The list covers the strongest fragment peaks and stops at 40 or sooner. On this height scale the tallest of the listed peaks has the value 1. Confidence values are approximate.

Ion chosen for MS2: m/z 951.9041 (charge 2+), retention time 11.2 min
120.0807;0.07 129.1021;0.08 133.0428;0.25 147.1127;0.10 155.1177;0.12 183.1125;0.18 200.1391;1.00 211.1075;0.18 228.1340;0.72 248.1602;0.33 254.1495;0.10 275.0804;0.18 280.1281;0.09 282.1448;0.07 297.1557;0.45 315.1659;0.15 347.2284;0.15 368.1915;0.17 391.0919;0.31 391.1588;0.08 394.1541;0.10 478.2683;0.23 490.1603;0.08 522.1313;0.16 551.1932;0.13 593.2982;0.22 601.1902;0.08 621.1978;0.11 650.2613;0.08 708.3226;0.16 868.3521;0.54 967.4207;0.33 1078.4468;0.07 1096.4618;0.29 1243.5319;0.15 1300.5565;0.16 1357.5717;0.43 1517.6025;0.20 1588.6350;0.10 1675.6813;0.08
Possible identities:
1. NLSAC(+57.02)GGFEVC(+57.02)DDMVTK, secure
Modified residues: carbamidomethylation on C5 and carbamidomethylation on C11
Intensity explained: 88%
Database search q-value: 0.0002
Peak assignments: 200.1391 a2 | 228.1340 b2 | 868.3521 y7 | 297.1557 b3-H2O | 1357.5717 y12 | 248.1602 y2 | 967.4207 y8 | 391.0919 C(+57.02)DD internal | 1096.4618 y9 | 133.0428 imm. C(cam) | 478.2683 y4 | 593.2982 y5 | 1517.6025 y13 | 275.0804 C(+57.02)GG internal | 211.1075 b2-NH3 | 368.1915 b4-H2O | 1300.5565 y11 | 522.1313 C(+57.02)DDM internal | 708.3226 y6 | 315.1659 b3 | 347.2284 y3 | 1243.5319 y10 | 147.1127 y1 | 1588.6350 y14 | 1675.6813 y15 | 129.1021 y1-H2O | 490.1603 VC(+57.02)DD internal | 391.1588 GGFE internal | 120.0807 imm. F | 1078.4468 y9-H2O

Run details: The sample was digested using trypsin. Spectrometer: Orbitrap Fusion Lumos.